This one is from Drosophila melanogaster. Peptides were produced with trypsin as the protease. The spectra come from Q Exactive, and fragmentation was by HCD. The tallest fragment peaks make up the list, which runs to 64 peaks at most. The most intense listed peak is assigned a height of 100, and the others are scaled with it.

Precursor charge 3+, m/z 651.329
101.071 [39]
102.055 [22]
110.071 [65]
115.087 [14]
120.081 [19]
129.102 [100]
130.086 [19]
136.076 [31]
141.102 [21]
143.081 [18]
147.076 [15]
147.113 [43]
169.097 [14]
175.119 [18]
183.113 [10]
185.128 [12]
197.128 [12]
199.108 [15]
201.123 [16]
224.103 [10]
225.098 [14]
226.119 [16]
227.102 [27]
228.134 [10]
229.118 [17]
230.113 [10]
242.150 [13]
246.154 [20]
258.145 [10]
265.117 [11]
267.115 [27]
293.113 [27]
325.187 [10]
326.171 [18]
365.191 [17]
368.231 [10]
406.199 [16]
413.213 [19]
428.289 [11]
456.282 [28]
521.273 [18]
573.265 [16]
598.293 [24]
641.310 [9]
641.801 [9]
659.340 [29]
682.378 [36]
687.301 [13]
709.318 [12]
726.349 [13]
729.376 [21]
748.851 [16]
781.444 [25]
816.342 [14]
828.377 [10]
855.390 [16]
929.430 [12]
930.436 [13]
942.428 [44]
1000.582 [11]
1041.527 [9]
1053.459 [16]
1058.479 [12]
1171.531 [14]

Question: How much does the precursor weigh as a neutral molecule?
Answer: The calculation (m/z − 1.00728) × 3 returns 1950.965 Da.

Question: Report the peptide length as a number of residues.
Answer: It has 17 residues.

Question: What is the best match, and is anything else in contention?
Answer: KLDVPEVTQSEQGQHEK
Probability: 99%

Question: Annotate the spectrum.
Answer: 147.113 -> y1, 413.213 -> y3, 598.293 -> y5, 726.349 -> y6, 855.390 -> y7, 942.428 -> y8, 1171.531 -> y10, 748.851 -> y13++, 456.282 -> b4, 682.378 -> b6, 781.444 -> b7, 129.102 -> y1-H2O, 130.086 -> y1-NH3, 258.145 -> y2-H2O, 709.318 -> y6-NH3, 1053.459 -> y9-NH3, 428.289 -> a4, 326.171 -> internal VPE, 101.071 -> imm. Q, 102.055 -> imm. E, 110.071 -> imm. H

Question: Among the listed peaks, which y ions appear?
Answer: y1, y3, y5, y6, y7, y8, y10 and y13.

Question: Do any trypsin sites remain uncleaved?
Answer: Number missed: 1, directly after K1.

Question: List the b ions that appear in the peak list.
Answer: b4, b6 and b7.

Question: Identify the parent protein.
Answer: GH23568p (parvin, Q9VWD0), residues 135 to 151.